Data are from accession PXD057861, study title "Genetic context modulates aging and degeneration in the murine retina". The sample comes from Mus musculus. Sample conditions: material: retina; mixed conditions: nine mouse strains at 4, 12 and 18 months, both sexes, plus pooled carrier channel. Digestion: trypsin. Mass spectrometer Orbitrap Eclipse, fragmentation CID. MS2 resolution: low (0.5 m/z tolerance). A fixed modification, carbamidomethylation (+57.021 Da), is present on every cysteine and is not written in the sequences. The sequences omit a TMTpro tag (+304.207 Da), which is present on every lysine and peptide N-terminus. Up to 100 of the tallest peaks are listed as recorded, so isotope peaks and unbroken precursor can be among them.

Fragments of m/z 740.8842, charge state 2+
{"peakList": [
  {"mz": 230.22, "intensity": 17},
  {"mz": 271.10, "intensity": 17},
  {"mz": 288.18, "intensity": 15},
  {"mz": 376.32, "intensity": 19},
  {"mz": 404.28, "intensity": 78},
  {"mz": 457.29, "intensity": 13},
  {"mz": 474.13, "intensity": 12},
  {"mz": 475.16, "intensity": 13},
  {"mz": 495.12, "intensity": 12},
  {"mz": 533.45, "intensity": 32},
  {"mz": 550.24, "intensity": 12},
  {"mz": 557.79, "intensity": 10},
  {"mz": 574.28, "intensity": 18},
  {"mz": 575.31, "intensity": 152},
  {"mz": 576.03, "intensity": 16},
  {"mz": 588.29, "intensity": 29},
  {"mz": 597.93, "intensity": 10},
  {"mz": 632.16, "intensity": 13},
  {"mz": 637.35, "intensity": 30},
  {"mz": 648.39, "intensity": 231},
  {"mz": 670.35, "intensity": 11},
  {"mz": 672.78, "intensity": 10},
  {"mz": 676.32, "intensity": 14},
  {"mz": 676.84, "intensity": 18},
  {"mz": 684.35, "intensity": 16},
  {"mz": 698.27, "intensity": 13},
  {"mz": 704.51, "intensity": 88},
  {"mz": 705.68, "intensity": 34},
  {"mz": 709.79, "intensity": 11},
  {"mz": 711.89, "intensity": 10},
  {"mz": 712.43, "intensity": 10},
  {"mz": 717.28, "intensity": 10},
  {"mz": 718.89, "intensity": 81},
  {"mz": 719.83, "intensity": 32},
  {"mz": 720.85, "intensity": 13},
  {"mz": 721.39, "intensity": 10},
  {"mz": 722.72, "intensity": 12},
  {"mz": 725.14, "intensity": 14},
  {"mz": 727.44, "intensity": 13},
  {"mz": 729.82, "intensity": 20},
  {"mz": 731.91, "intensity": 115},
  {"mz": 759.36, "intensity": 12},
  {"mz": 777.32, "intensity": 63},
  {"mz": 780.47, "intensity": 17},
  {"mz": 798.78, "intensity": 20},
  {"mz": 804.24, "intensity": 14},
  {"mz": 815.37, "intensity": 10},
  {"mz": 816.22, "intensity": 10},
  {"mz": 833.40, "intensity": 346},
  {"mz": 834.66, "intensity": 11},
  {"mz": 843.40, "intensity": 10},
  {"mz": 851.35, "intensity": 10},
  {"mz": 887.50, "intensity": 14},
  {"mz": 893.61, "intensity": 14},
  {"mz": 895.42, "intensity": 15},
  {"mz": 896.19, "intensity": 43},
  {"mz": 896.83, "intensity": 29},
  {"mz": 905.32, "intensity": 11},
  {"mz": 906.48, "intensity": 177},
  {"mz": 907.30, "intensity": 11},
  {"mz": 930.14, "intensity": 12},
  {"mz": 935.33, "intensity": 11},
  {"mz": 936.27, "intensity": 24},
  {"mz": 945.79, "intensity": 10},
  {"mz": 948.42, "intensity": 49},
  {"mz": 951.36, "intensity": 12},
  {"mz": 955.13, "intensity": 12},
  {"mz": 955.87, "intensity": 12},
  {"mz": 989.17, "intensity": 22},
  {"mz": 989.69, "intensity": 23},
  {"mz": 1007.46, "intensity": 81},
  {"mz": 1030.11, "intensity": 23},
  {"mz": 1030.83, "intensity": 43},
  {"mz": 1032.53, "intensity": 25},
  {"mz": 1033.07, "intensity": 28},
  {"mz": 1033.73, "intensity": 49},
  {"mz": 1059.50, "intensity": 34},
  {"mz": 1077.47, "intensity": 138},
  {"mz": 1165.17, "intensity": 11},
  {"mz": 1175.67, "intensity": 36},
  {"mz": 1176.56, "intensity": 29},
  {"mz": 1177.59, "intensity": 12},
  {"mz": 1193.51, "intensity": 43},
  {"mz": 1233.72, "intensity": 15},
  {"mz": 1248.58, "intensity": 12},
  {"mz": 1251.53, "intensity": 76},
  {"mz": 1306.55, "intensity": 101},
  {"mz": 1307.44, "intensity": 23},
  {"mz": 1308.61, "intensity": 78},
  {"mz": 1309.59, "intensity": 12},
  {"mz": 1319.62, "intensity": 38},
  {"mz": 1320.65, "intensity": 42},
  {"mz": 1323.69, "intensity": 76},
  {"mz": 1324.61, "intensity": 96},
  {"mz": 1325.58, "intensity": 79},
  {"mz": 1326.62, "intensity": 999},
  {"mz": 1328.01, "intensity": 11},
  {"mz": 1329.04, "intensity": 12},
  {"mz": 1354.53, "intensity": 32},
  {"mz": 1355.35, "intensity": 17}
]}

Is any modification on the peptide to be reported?
No.

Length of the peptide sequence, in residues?
It has 9 residues.

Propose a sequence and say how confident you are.
VEDEETWIR - 99%

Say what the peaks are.
y4 575.31, y5 704.51, y6 833.40, y7 948.42, y8 1077.47, b1 404.28, b2 533.45, b3 648.39, b4 777.32, b5 906.48, b6 1007.46, b7 1193.51, b8 1306.55, y8-H2O 1059.50, b7-H2O 1175.67, precursor-H2O++ 731.91, y5 13C 705.68, b5 13C 907.30, b8 13C 1307.44

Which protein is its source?
Spectrin alpha chain, non-erythrocytic 1 (Sptan1, P16546), residues 793 to 801.

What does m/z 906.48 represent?
That's b5 at m/z 906.48, in other words the first 5 residues (VEDEE), charge 1+.

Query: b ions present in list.
b1, b2, b3, b4, b5, b6, b7 and b8.